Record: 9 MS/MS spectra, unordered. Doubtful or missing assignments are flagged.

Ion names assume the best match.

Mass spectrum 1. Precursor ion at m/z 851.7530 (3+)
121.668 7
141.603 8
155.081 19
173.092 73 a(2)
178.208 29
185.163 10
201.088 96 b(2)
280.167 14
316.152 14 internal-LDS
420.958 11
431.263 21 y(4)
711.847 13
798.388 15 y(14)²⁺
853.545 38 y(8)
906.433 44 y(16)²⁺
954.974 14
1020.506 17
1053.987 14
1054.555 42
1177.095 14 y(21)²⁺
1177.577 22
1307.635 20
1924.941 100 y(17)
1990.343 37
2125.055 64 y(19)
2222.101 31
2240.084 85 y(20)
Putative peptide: AELDSLLTDETLSNC(cam)PVLILGNK and a calcium ion in place of two protons (+37.947 Da), position not fixed by the fragments
Match probability: 40%

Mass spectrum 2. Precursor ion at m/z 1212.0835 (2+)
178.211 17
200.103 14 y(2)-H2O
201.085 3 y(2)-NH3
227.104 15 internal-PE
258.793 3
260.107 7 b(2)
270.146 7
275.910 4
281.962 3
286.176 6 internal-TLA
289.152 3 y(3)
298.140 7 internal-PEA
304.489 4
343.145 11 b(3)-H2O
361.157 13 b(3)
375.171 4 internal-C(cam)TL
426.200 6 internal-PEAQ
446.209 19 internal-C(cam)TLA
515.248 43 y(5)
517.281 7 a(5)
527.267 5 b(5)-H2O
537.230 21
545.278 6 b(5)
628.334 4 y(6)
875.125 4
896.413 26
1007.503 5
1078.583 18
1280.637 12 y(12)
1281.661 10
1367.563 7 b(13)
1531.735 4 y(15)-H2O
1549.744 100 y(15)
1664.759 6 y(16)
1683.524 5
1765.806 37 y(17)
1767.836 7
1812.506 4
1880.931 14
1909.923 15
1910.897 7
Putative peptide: VC(cam)TLAITDPGDSDIITTLPEAQA + a sodium ion in place of a proton (+21.982 Da) (site open)
Match probability: 90%

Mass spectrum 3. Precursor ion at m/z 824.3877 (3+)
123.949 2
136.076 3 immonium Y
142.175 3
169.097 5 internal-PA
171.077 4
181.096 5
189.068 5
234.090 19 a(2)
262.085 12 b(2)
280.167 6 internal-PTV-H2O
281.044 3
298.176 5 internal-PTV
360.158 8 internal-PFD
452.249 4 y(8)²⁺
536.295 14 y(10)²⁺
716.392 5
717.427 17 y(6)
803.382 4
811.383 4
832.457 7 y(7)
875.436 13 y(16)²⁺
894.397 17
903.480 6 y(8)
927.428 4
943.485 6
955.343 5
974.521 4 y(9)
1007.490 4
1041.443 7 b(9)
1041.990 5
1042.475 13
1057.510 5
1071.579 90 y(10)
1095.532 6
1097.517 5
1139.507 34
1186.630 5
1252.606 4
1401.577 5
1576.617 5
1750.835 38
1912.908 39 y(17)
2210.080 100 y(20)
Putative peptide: C(cam)TPTVYPAEPFDPAADAETLRK and a sodium ion in place of a proton (+21.982 Da), position not fixed by the fragments
Match probability: 40%

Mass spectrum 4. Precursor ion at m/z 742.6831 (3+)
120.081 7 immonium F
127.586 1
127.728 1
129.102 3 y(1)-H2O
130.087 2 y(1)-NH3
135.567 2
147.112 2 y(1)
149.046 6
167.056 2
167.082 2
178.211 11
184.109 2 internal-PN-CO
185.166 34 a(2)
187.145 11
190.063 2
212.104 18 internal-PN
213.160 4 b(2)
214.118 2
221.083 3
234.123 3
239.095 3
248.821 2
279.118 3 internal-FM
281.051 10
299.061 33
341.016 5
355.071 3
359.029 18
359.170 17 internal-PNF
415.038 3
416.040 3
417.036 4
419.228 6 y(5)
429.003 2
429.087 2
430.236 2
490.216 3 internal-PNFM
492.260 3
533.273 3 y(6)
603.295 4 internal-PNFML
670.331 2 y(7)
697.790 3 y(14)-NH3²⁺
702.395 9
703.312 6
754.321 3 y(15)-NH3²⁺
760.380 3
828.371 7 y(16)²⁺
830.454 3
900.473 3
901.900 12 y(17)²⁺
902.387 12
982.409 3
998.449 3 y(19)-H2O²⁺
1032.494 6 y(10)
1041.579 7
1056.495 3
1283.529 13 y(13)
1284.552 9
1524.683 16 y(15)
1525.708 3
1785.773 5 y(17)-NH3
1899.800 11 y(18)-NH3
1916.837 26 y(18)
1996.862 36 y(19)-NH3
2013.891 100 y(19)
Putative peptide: VIPNFMLQGGDFTNHNGTGGK and a sodium ion in place of a proton (+21.982 Da), position not fixed by the fragments
Match probability: 90%

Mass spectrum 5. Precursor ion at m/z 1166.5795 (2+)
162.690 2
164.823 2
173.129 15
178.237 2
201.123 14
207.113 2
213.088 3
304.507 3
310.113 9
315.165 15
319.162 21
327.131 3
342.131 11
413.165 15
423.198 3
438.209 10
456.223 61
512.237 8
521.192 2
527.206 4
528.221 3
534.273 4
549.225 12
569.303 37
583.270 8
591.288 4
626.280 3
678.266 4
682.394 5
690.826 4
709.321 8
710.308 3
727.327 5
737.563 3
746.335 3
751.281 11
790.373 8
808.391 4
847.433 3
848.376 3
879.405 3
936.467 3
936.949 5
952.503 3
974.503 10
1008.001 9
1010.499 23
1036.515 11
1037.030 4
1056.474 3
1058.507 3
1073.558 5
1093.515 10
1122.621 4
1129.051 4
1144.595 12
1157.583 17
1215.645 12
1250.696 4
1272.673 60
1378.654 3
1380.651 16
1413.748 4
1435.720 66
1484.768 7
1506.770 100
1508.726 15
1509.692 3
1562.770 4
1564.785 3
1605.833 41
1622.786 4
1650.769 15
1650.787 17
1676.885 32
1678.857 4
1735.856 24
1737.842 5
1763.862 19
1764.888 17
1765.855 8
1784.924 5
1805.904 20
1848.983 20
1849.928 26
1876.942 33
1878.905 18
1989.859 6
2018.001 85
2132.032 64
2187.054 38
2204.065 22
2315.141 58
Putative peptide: unknown

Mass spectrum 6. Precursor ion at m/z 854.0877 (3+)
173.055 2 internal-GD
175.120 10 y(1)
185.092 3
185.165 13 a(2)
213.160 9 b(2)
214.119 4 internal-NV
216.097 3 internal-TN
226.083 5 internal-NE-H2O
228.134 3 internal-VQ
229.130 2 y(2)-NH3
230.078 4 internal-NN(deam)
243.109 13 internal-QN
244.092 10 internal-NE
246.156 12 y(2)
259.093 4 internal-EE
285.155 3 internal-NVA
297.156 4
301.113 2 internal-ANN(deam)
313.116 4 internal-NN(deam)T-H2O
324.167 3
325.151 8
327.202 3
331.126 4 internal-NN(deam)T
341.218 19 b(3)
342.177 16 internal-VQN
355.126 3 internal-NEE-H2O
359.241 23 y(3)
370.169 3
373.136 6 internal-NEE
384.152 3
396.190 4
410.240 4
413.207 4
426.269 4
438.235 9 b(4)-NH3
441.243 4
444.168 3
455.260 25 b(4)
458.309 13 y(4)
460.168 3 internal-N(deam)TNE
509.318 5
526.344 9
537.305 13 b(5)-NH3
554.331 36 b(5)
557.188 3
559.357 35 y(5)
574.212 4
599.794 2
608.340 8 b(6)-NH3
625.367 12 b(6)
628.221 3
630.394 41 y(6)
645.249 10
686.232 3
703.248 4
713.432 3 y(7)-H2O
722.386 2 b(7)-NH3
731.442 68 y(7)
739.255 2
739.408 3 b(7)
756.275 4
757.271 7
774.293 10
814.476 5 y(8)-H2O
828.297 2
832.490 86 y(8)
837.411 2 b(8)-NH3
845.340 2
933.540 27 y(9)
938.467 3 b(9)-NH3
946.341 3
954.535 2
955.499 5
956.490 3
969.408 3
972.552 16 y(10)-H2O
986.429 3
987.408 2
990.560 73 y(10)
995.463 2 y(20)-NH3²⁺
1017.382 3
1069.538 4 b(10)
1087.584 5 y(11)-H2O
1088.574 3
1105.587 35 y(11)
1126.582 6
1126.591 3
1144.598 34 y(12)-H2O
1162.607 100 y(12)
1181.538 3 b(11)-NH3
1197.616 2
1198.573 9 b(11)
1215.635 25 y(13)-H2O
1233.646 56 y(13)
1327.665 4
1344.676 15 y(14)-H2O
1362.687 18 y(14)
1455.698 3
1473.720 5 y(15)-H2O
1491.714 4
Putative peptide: LVQNVANN(deam)TNEEAGDGTTTATVLAR
Match probability: 85%
Close rivals: LVQNVAN(deam)NTNEEAGDGTTTATVLAR [10%]
Same sequence; the site is what is uncertain.
Formula: C104H174N32O43
Monoisotopic mass: 2559.2413 Da
Bonds covered: 21 of 24
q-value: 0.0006

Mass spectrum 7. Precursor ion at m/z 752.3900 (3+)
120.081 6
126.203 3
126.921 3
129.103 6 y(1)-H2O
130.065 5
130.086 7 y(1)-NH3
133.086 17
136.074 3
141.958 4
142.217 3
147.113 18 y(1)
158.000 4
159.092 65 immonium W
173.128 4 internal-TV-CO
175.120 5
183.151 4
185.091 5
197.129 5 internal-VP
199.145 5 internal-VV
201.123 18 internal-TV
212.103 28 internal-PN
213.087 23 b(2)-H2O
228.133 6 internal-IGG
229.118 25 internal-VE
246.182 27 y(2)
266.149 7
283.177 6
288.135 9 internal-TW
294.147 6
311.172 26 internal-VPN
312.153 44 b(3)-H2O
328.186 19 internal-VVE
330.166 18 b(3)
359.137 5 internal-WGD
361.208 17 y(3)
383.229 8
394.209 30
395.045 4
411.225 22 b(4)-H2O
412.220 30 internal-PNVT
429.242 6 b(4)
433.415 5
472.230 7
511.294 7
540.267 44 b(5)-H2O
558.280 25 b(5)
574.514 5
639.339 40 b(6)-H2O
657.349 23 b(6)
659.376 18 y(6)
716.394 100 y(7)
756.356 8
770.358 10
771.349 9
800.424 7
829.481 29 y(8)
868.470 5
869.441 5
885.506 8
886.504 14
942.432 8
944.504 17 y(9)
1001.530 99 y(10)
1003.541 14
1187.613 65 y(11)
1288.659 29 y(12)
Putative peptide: ETVVEVPNVTWGDIGGLQN(deam)VK
Match probability: 99%
Formula: C100H159N25O34
Monoisotopic mass: 2254.1481 Da
Bonds covered: 14 of 20
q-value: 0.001

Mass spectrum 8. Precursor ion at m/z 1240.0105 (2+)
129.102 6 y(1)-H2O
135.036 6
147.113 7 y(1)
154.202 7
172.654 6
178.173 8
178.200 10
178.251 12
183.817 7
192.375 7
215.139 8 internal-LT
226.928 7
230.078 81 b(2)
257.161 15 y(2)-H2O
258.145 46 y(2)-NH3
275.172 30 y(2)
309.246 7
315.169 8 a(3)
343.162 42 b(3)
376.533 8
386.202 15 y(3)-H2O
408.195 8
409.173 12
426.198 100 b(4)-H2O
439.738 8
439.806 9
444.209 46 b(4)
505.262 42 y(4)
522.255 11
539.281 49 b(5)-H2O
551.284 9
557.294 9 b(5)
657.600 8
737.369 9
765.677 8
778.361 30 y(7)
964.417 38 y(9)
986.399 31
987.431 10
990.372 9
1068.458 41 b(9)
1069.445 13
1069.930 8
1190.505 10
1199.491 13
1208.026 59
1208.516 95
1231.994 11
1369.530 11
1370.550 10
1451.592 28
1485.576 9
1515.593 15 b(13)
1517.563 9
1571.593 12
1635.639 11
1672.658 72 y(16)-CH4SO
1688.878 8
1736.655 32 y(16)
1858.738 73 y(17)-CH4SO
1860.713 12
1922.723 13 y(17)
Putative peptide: DNLTLWTSDM(ox)QGDGESGETEQK with a sodium ion in place of a proton (+21.982 Da); the site is not settled
Match probability: 90%

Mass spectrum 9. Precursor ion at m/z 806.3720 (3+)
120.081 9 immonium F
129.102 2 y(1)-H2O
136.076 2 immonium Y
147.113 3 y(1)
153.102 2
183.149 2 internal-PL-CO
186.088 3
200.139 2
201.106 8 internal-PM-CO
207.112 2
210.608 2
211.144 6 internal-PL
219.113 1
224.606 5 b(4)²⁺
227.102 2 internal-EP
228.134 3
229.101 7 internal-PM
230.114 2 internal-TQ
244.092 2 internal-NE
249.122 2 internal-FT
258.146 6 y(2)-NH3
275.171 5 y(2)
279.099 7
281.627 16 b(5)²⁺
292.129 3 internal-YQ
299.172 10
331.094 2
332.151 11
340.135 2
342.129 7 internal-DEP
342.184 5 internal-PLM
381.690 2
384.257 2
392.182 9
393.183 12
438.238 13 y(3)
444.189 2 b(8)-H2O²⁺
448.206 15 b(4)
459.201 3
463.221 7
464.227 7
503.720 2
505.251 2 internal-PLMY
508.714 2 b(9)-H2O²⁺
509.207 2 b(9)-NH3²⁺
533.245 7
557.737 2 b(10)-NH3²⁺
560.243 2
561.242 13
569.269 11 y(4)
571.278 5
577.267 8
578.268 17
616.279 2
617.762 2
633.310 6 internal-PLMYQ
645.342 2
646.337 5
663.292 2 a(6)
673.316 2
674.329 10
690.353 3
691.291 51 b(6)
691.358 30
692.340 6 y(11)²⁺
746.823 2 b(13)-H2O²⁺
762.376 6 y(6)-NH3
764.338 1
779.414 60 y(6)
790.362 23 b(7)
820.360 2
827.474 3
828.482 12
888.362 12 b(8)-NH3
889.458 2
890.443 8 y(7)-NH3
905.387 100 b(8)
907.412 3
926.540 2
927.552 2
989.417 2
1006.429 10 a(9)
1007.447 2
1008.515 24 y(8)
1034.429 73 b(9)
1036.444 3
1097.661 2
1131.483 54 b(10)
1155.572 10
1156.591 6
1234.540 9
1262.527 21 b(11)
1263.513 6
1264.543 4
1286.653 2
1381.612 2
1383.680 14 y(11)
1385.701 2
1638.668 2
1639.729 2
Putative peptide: RN(-nh3)GHNEVDEPMFTQPLMYQK
Match probability: 70%

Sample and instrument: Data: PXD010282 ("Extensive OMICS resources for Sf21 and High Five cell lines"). Species in the dataset: Spodoptera frugiperda and Trichoplusia ni. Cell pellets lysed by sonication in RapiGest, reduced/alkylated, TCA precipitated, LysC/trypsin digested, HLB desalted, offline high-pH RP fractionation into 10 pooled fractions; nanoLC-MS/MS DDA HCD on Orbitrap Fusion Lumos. Cleavage enzyme: trypsin. Fragment m/z values are singly charged equivalents where a charge could be assigned, and as recorded otherwise.